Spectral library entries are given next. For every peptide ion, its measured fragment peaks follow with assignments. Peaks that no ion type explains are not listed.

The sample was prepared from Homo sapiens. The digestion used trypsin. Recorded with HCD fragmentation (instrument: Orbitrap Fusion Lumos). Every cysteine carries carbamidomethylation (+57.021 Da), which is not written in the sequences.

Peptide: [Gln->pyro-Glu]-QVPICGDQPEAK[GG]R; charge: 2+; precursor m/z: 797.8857
308.1615 / 400 "b3+"
671.2861 / 295 "internal PICGDQ"
692.8361 / 999 "y11++"
714.3887 / 841 "y5+"
842.4561 / 466 "y6+"
1014.4910 / 687 "y8+"
1174.5262 / 529 "y9+"
Confidence in the match: secure

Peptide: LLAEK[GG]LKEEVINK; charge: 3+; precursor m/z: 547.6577
147.1116 / 66 "y1+"
199.1795 / 405 "a2+"
227.1743 / 159 "b2+"
243.1430 / 23 "y2-H2O+"
244.1280 / 44 "y2-NH3+"
261.1548 / 182 "y2+"
356.2249 / 29 "y3-H2O+"
374.2388 / 57 "y3+"
607.8535 / 76 "y9++"
672.3774 / 125 "y10++"
698.8855 / 39 "y11-H2O++"
707.8971 / 999 "y11++"
731.3845 / 45 "y6+"
764.4377 / 263 "y12++"
859.4907 / 41 "y7+"
972.5775 / 58 "y8+"
1267.7308 / 38 "b10+"
Confidence in the match: secure